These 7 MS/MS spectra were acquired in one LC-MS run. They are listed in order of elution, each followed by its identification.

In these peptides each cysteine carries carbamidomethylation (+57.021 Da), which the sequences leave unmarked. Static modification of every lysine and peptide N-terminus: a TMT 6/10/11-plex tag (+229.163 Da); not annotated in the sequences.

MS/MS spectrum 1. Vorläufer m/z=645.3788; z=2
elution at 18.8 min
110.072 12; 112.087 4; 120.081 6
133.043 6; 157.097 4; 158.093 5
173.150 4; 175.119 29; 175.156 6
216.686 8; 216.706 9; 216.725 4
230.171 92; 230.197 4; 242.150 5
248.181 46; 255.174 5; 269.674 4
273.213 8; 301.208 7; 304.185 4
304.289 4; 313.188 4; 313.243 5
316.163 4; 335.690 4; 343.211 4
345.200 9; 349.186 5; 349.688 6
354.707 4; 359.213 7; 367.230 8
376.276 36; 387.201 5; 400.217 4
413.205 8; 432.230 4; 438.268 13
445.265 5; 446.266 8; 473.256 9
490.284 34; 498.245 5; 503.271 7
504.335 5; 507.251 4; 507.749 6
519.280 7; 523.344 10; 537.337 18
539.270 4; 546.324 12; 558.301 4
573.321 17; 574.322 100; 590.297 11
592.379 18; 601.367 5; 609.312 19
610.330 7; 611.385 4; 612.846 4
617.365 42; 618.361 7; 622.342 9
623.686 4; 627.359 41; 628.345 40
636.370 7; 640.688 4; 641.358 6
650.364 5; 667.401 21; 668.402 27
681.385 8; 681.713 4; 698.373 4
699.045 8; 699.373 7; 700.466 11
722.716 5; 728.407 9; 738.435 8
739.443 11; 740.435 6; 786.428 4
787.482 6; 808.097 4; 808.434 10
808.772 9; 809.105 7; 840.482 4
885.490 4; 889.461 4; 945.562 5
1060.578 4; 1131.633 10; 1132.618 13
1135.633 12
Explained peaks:
  376.276 y1 +K
  504.335 y2 +Q
  700.466 y4 +PV
  787.482 y5 +S
  945.562 y7 +SA
  345.200 b1 +D
  432.230 b2 +S
  503.271 b3 +A
  590.297 b4 +S
  786.428 b6 +PV
  636.370 parent-H2O++
  230.171 tag ion
Possible peptides: {"DSASPVQK": "90%"}
Modified residues: only the fixed ones; Calculated mass: 1288.7393 Da; Intensity explained: 18%; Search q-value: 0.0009; Protein's organism: Rattus norvegicus; Order not fixed by the main ion series: P5-V6

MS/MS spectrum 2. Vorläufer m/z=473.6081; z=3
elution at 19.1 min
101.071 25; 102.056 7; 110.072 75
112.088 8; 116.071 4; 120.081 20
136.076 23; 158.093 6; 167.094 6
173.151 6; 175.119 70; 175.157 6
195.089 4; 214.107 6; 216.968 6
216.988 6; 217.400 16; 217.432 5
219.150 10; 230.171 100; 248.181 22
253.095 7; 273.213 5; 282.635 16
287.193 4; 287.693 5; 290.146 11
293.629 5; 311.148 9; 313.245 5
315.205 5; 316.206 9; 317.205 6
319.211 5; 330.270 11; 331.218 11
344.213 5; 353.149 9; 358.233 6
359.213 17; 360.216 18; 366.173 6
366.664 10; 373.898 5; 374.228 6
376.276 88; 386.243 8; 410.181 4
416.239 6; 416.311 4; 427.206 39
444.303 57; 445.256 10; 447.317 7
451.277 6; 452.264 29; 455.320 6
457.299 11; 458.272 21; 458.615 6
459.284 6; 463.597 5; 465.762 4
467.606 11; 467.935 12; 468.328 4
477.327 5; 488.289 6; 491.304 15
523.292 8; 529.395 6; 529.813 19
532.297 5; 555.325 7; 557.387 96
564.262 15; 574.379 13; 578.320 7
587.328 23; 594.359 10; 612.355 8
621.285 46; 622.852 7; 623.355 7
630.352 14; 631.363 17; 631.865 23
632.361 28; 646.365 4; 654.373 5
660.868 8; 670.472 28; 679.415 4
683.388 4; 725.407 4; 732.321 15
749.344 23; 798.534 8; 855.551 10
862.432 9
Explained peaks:
  175.119 y1 +R
  290.146 y2 +D
  427.206 y3 +H
  214.107 y3++
  564.262 y4 +H
  282.635 y4++
  621.285 y5 +G
  311.148 y5++
  749.344 y6 +Q
  862.432 y7 +L
  331.218 b1 +T
  444.303 b2 +L
  557.387 b3 +L
  670.472 b4 +L
  798.534 b5 +Q
  855.551 b6 +G
  622.852 b9++ +HHD
  158.093 y1-NH3
  410.181 y3-NH3
  732.321 y6-NH3
  366.173 y6-H2O++
  366.664 y6-NH3++
  416.311 a2
  529.395 a3
  467.606 parent-H2O+++
  467.935 parent-NH3+++
  167.094 internal-GH-CO
  195.089 internal-GH
  253.095 internal-HD
  101.071 imm. Q
  110.072 imm. H
  112.088 imm. R-NH3
  230.171 tag ion
  623.355 b9++ 13C
Possible peptides: {"TLLLQGHHDR": "99%"}
Modified residues: only the fixed ones; Calculated mass: 1417.7993 Da; Intensity explained: 52%; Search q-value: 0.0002; Protein's organism: Rattus norvegicus; Order not fixed by the main ion series: none

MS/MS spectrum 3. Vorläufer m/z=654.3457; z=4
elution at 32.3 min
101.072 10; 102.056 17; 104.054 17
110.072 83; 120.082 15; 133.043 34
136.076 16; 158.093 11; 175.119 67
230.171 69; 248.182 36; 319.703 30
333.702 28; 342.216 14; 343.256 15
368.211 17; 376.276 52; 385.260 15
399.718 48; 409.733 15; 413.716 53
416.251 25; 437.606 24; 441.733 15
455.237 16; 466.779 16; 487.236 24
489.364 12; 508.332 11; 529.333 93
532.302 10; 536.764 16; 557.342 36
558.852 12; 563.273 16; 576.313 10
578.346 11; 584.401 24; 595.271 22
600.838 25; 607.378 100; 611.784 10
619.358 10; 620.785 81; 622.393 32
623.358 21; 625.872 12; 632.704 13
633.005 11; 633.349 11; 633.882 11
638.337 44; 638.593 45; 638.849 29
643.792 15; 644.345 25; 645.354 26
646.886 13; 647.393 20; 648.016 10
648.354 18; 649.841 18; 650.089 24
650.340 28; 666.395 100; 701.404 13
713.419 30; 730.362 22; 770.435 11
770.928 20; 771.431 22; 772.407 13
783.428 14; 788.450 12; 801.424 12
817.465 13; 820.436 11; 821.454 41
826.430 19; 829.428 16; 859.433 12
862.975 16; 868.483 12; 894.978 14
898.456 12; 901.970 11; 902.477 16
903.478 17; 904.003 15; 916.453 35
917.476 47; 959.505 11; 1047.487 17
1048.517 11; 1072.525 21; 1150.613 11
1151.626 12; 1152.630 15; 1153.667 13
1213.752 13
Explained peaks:
  175.119 y1 +R
  557.342 y5
  508.332 y7++ +TK
  558.852 y8++ +T
  1213.752 y9 +P
  607.378 y9++
  437.606 y10+++ +P
  713.419 y11++ +D
  770.928 y12++ +D
  821.454 y13++ +T
  894.978 y14++ +M(ox)
  416.251 b1 +W
  529.333 b2 +L
  666.395 b3 +H
  333.702 b3++
  826.430 b4 +C
  413.716 b4++
  487.236 b5++ +M(ox)
  595.271 b7++ +TD
  158.093 y1-NH3
  647.393 y10-NH3++
  862.975 y14-CH4SO++
  649.841 parent-H2O++++
  650.089 parent-NH3++++
  104.054 imm. M
  110.072 imm. H
  133.043 imm. C(cam)
  230.171 tag ion
  650.340 parent-NH3++++ 13C
  771.431 y12++ 13C
Possible peptides: {"WLHCM(ox)TDDPPTTKPLTAR": "99%"}
Modified residues: oxidation on M5; Calculated mass: 2613.3449 Da; Intensity explained: 45%; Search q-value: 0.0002; Order not fixed by the main ion series: T12-K13, P14-A17
Probable second peptide in the scan: LPSSSSEMGSQDGSPLR [z=3] - y3 385.260, b5 701.404, y8 859.433, y9 916.453, b7 917.476, y10 1047.487, b8 1048.517

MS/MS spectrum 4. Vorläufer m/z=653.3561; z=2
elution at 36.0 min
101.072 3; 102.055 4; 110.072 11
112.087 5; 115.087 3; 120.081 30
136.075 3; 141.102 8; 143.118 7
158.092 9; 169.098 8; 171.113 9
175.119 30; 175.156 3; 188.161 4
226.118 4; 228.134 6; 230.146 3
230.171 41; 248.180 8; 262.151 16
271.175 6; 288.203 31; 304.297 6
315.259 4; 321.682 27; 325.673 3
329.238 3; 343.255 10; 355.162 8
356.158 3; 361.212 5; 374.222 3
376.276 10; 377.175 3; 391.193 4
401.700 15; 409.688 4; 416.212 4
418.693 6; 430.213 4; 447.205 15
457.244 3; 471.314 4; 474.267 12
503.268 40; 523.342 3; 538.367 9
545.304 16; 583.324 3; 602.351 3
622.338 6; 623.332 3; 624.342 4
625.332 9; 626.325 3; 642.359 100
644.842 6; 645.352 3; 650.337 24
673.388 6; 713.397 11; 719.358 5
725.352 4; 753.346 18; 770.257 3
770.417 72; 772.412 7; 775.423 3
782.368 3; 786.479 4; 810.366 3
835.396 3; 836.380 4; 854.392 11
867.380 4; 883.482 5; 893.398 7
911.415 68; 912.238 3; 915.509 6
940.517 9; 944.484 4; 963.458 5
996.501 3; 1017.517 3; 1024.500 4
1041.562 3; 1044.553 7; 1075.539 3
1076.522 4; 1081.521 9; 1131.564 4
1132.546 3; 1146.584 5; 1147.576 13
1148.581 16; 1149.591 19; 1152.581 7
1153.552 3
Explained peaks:
  175.119 y1 +R
  262.151 y2 +S
  391.193 y3 +E
  835.396 y7
  963.458 y8 +Q
  343.255 b1 +L
  471.314 b2 +Q
  602.351 b3 +M
  673.388 b4 +A
  786.479 b5 +L
  915.509 b6 +E
  1044.553 b7 +E
  158.092 y1-NH3
  409.688 y7-NH3++
  315.259 a1
  644.842 parent-NH3++
  101.072 imm. Q
  102.055 imm. E
  112.087 imm. R-NH3
  230.171 tag ion
Possible peptides: {"LQMALEESR": "90%"}
Modified residues: only the fixed ones; Calculated mass: 1304.6961 Da; Intensity explained: 17%; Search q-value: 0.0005; Protein's organism: Rattus norvegicus; Order not fixed by the main ion series: none

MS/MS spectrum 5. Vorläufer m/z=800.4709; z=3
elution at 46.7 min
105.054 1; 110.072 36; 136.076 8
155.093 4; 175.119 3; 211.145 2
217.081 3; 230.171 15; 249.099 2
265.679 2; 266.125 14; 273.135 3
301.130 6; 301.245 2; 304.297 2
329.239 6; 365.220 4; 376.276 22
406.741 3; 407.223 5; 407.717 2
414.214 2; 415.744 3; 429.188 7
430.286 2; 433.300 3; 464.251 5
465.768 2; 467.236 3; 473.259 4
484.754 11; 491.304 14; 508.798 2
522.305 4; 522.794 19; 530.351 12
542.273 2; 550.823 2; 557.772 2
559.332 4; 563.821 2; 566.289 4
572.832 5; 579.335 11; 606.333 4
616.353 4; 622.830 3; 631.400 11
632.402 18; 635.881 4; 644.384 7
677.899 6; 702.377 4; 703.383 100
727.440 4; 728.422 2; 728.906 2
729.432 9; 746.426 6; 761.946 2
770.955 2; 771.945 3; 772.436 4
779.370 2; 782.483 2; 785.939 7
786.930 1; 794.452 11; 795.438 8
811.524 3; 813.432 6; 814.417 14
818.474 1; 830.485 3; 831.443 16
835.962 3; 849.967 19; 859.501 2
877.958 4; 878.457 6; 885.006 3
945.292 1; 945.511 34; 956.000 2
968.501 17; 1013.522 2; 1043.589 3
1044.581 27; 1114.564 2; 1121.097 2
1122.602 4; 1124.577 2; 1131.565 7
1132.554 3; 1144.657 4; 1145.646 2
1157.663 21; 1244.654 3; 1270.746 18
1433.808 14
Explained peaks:
  376.276 y1 +K
  433.300 y2 +G
  530.351 y3 +P
  265.679 y3++
  631.400 y4 +T
  746.426 y5 +D
  859.501 y6 +L
  465.768 b6++
  522.305 b7++ +L
  1144.657 b8 +T
  572.832 b8++
  677.899 b10++ +PL
  727.440 b11++ +V
  770.955 b12++ +S
  885.006 b14++ +LD
  728.422 y5-H2O
  563.821 b8-H2O++
  761.946 b12-H2O++
  230.171 tag ion
Possible peptides: {"RESQSILTPLVSLDTPGK": "90%"}
Modified residues: only the fixed ones; Calculated mass: 2398.3837 Da; Intensity explained: 15%; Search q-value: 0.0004; Order not fixed by the main ion series: R1-I6, P9-L10
Probable second peptide in the scan: VTEGLTDVILYHQPDDK [z=3] - b2 430.286, y2 491.304, b3 559.332, y3 606.333, b4 616.353, y4 703.383, b5 729.432, b6 830.485, y5 831.443, b7 945.511, y6 968.501, b8 1044.581, y7 1131.565, b9 1157.663, y8 1244.654, b10 1270.746, b11 1433.808

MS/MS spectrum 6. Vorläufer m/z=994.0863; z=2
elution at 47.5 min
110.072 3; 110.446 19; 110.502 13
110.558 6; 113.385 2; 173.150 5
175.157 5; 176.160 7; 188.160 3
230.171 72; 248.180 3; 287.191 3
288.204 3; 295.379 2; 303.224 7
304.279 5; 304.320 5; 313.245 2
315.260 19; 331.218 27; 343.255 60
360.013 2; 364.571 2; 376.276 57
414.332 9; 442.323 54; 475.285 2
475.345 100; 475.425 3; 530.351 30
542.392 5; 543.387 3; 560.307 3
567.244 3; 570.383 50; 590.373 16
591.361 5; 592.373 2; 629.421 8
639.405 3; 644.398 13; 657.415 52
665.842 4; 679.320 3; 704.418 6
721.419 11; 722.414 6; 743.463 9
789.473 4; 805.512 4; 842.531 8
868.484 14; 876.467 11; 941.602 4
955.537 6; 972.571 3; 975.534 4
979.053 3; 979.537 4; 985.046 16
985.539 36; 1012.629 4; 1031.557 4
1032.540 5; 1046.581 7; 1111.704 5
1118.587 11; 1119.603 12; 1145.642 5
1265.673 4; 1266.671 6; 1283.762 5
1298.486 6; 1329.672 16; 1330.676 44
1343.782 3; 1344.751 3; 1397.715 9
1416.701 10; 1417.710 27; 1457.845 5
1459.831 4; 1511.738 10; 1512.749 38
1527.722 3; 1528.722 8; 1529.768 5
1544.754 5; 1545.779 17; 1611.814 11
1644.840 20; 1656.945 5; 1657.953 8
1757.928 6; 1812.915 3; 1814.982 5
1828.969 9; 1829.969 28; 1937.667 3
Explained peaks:
  376.276 y1 +K
  530.351 y3 +PG
  644.398 y4 +N
  743.463 y5 +V
  842.531 y6 +V
  941.602 y7 +V
  1012.629 y8 +A
  1111.704 y9 +V
  1283.762 y11 +GD
  1656.945 y14 +PYL
  331.218 b1 +T
  704.418 b4 +PYL
  876.467 b6 +GD
  975.534 b7 +V
  1046.581 b8 +A
  1145.642 b9 +V
  1343.782 b11 +VV
  303.224 a1
  230.171 tag ion
  1657.953 y14 13C
Possible peptides: {"TPYLGDVAVVVNPGK": "99%"}
Modified residues: only the fixed ones; Calculated mass: 1986.1556 Da; Intensity explained: 24%; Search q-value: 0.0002; Protein's organism: Rattus norvegicus; Order not fixed by the main ion series: P2-L4, G5-D6, P13-G14

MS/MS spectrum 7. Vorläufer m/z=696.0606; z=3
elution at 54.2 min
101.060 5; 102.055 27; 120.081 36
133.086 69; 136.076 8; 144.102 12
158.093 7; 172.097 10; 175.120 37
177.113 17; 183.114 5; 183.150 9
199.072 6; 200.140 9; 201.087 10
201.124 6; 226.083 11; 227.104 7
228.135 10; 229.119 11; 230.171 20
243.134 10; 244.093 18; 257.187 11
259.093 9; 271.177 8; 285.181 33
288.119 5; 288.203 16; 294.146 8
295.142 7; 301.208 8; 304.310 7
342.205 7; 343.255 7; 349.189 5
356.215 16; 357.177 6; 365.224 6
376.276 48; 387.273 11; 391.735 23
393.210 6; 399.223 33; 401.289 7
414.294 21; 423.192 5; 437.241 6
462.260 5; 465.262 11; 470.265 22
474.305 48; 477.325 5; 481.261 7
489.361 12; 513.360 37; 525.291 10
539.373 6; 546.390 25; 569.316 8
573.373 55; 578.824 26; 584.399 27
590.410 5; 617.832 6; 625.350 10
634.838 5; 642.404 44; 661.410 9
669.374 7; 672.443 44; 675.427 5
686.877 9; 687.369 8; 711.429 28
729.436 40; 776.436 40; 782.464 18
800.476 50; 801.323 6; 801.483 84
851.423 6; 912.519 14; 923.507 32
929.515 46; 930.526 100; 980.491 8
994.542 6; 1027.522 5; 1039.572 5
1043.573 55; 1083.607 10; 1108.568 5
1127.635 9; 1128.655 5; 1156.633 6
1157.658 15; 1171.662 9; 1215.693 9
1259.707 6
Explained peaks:
  175.120 y1 +R
  288.203 y2 +L
  387.273 y3 +V
  474.305 y4 +S
  573.373 y5 +V
  672.443 y6 +V
  801.483 y7 +E
  930.526 y8 +E
  1157.658 y10 +NL
  301.208 b1 +A
  414.294 b2 +I
  513.360 b3 +V
  642.404 b4 +E
  729.436 b5 +S
  800.476 b6 +A
  929.515 b7 +E
  1043.573 b8 +N
  1156.633 b9 +L
  158.093 y1-NH3
  271.177 y2-NH3
  912.519 y8-H2O
  711.429 b5-H2O
  782.464 b6-H2O
  1128.655 a9
  200.140 internal-NL-CO
  201.087 internal-AE
  201.124 internal-VE-CO
  226.083 internal-EN-H2O
  228.135 internal-NL
  229.119 internal-VE
  243.134 internal-LE
  244.093 internal-EN
  259.093 internal-EE
  288.119 internal-ESA
  342.205 internal-IVE
  357.177 internal-ENL
  102.055 imm. E
  230.171 tag ion
Possible peptides: {"AIVESAENLEEVVSVLR": "99%"}
Modified residues: only the fixed ones; Calculated mass: 2085.1520 Da; Intensity explained: 55%; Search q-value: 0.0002; Order not fixed by the main ion series: none

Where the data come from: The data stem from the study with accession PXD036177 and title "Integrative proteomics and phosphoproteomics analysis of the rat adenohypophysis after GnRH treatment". Sample from Rattus norvegicus. Sample details: material: adenohypophysis; multiplexed conditions: negative control and GnRH (gonadorelin) treated. Cleavage enzyme: trypsin. MS instrument: Q Exactive HF | fragmentation: HCD.